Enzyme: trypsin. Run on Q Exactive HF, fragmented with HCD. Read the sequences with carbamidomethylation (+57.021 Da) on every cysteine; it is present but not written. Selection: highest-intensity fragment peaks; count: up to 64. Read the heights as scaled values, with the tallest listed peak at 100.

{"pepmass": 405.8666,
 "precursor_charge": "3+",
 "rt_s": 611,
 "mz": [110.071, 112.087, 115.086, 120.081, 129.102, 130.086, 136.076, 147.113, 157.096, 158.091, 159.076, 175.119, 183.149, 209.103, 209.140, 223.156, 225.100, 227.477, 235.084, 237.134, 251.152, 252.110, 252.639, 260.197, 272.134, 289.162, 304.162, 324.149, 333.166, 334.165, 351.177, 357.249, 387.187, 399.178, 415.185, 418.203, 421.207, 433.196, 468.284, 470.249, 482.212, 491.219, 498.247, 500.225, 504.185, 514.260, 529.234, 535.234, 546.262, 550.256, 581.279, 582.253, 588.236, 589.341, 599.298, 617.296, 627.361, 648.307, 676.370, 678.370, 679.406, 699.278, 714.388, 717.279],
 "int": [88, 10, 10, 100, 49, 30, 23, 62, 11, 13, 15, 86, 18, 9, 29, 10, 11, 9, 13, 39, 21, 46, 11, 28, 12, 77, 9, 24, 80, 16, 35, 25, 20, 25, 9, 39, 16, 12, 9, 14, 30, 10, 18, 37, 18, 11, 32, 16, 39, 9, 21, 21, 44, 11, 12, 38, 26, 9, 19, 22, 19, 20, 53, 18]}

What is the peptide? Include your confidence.
NHFTVAQNER
Estimated confidence: 0.99

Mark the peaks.
175.119 y1 +R, 304.162 y2 +E, 418.203 y3 +N, 546.262 y4 +Q, 617.296 y5 +A, 252.110 b2 +NH, 399.178 b3 +F, 500.225 b4 +T, 599.298 b5 +V, 158.091 y1-NH3, 529.234 y4-NH3, 235.084 b2-NH3, 482.212 b4-H2O, 581.279 b5-H2O, 110.071 immonium H, 112.087 immonium R-NH3, 120.081 immonium F